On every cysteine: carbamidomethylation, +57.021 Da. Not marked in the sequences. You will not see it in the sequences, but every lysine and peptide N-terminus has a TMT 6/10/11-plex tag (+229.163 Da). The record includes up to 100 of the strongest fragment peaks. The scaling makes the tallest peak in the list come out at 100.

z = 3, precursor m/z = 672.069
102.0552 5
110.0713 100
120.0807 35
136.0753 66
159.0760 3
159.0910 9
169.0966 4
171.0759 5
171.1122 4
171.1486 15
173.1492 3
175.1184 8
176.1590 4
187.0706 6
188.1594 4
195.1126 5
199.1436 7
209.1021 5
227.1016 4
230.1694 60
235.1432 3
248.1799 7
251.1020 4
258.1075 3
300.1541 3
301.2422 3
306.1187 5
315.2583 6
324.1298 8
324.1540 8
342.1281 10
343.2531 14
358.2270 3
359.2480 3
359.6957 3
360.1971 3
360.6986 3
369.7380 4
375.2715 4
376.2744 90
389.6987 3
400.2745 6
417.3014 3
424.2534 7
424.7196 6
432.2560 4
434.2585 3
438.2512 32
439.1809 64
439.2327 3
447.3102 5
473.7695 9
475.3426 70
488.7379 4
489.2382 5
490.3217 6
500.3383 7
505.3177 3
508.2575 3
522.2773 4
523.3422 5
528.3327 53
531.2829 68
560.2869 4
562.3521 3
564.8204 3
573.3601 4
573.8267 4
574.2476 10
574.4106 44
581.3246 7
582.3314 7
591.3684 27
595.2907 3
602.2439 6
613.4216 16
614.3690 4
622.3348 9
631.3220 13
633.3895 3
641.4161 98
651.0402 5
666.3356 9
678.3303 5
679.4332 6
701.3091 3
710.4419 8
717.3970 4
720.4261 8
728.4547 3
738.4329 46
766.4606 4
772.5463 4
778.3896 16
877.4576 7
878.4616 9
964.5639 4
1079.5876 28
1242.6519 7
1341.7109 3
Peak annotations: y1 +K = 376.2744, y2 +V = 475.3426, y3 +V = 574.4106, y5 +VV = 772.5463, b1 +L = 343.2531, b2 +G = 400.2745, b3 +Q = 528.3327, b4 +L = 641.4161, b7 +PPE = 964.5639, b8 +D = 1079.5876, b9 +Y = 1242.6519, b10 +V = 1341.7109, y1-NH3 = 359.2480, a1 = 315.2583, a3 = 500.3383, a4 = 613.4216, internal PPE = 324.1540, internal PED = 342.1281, internal PPED = 439.1809, internal PPEDY = 602.2439, internal PPEDYV = 701.3091, imm. E = 102.0552, imm. Y = 136.0753, tag ion = 230.1694
Shortlist:
1. LGQLPPEDYVVVVK: firm, 99%
Modifications: only the fixed ones | Theoretical neutral mass: 2013.1916 Da | Backbone bonds with an ion: 11 of 13 | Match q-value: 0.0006 | Protein: Protein-tyrosine kinase 2-beta (Ptk2b, Q9QVP9) | Location: 898-911 | Taxon: Mus musculus | Neutral mass: 2013.185 Da

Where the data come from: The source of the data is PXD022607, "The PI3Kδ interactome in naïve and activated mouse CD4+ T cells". The specimen is from Mus musculus. Recorded for this sample: material: CD4+ T cell blasts; extract: streptavidin affinity purification; mixed: p110δ-AviTag vs control pull-down, unstimulated vs TCR-stimulated. The digest was prepared with trypsin. The instrument in this experiment was Q Exactive Plus; ions were fragmented by HCD.